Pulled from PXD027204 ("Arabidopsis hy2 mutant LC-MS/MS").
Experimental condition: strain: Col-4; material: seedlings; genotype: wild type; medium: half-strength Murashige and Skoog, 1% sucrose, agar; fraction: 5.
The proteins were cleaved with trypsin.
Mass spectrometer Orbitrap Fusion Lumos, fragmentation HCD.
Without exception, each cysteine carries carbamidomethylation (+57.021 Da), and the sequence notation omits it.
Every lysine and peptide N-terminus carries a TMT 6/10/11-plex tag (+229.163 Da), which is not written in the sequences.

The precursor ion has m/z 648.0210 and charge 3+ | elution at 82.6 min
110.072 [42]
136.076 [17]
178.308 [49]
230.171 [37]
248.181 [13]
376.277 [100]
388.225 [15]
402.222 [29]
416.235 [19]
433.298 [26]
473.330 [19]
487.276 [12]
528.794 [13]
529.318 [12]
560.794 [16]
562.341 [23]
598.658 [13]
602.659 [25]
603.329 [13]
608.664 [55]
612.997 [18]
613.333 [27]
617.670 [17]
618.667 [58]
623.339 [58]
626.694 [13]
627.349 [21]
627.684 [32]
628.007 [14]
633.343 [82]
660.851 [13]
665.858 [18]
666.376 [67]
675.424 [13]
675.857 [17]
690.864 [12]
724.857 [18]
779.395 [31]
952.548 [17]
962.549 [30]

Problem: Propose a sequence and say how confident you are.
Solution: ADLHHLGM[Oxidation]FLEGK - 90%

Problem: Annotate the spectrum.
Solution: 110.072 is imm. H; 230.171 is tag ion; 376.277 is y1; 402.222 is b5^2; 416.235 is b2; 433.298 is y2; 487.276 is b7^2; 529.318 is b3; 560.794 is b8^2; 562.341 is y3; 626.694 is prec-64^3; 666.376 is b4; 675.424 is y4; 690.864 is b10^2; 962.549 is y7-64